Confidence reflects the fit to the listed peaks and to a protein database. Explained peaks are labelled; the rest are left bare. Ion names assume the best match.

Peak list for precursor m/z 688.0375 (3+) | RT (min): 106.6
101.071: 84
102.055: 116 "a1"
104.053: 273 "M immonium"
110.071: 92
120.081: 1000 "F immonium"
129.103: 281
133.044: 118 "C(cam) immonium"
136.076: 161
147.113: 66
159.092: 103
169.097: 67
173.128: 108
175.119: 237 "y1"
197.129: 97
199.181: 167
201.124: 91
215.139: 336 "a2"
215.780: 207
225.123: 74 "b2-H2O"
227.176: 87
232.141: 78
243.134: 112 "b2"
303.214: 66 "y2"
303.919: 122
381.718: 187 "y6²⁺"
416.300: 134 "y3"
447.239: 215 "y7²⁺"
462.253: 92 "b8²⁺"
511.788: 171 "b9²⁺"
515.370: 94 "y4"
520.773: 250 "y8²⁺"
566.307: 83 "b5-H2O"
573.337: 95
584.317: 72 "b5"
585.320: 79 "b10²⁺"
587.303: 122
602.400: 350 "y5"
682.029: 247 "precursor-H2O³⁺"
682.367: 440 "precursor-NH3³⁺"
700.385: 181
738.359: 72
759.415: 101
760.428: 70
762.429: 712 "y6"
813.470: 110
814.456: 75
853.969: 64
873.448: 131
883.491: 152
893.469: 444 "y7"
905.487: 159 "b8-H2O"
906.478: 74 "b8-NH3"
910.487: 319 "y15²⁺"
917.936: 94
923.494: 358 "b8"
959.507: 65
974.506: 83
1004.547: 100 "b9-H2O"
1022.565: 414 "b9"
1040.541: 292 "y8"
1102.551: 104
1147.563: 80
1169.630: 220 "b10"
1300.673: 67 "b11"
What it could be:
1) ELNARPLEVFMC[Carbamidomethyl]SVLKR: 99%
PTMs: carbamidomethylation on C12 | Precursor error: +2.1 ppm | Share of listed intensity explained: 70% | Backbone bonds with an ion: 11 of 16 | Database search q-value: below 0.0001 | Taxon: Mus musculus | Observed mass: 2061.091 Da | Order not shown by the fragments: E1-L2, N3-R5, P6-E8

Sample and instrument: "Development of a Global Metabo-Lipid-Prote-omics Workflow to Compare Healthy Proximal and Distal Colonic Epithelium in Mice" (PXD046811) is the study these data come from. The sample was taken from Mus musculus. Recorded for this sample: genotype: wild type; health: healthy. Proteins were subjected to digestion with trypsin. Peptides were fragmented with HCD and the spectra were recorded on Q Exactive HF-X.